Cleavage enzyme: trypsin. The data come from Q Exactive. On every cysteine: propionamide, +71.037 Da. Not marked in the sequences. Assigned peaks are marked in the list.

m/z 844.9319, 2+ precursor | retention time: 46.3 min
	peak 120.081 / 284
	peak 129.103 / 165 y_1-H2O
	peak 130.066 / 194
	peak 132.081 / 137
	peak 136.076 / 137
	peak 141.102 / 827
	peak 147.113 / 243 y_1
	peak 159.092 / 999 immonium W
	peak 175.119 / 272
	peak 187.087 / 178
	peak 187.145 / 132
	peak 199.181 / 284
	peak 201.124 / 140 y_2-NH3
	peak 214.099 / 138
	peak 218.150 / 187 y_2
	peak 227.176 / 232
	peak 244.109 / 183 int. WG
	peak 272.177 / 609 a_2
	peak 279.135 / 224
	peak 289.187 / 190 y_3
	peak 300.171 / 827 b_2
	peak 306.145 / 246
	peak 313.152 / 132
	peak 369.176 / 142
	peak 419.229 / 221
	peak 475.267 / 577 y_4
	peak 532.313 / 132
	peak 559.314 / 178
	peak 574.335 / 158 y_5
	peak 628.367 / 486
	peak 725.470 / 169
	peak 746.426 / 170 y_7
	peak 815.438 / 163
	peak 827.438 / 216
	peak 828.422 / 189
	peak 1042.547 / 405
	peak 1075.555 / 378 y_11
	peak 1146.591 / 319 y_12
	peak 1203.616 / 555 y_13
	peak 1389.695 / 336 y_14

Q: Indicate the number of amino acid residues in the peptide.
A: Residues: 16.

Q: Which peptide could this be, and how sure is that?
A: IWWGAGSNATAVWAAK (99%)

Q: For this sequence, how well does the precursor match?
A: Calculated m/z: 844.9308; error: +1.3 ppm.

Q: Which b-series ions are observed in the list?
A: b2.

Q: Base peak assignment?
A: m/z 159.092: immonium W, the immonium ion of tryptophan.